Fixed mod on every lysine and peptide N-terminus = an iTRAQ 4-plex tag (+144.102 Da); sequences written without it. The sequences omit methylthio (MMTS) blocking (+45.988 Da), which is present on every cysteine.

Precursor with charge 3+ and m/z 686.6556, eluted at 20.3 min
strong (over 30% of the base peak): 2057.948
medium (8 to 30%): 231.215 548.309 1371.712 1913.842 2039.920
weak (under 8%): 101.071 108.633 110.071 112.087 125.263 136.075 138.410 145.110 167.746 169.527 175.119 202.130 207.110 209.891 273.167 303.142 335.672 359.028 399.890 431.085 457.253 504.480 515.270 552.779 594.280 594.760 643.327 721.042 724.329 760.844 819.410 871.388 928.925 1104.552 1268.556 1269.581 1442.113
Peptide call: GSGSGSGRPYHFGEESFR
Confidence: fairly confident
Next best: none
Formula: C86[13C]3H128N27[15N]O29
Monoisotopic mass: 2056.9473 Da
Matched intensity: 52%
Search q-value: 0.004
Source protein: Cupin type-1 domain-containing protein (TRITD_5Bv1G214030, A0A9R0XJR3)
Organism: Triticum turgidum
Measured neutral mass: 2056.945 Da
Order not shown by the fragments: S2-R8, P9-H11, G13-E14, E15-F17
Peak labels:
110.071	H immonium
112.087	R-17 immonium
136.075	Y immonium
145.110	tag ion
175.119	y1
202.130	b1
594.280	b11^2
724.329	y6
760.844	b14^2
871.388	y7
928.925	y17^2
1268.556	y10
2057.948	p

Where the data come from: Species in the dataset: Triticum aestivum and Triticum turgidum subsp. durum. Amylase/trypsin inhibitors (ATIs) were silenced in common wheat (Bobwhite, by RNAi) and durum wheat (Svevo, by CRISPR-Cas9 editing), and controls and silenced lines were compared by several LC-MS/MS quantitation approaches. In this iTRAQ dataset each durum or common wheat repetition combined the control cultivar (two channels) and one silenced line (two channels) in a 4-plex, fractionated into 12 high-pH fractions. Experimental condition: material: wholemeal flour (grain); extract: total extractable protein (50% 1-propanol, Tris-HCl, DTT), tryptic peptides; itraq mix: control cultivar (114, 116) and ATI-silenced line (115, 117). Digested with trypsin. Mass spectrometer used: Q Exactive HF.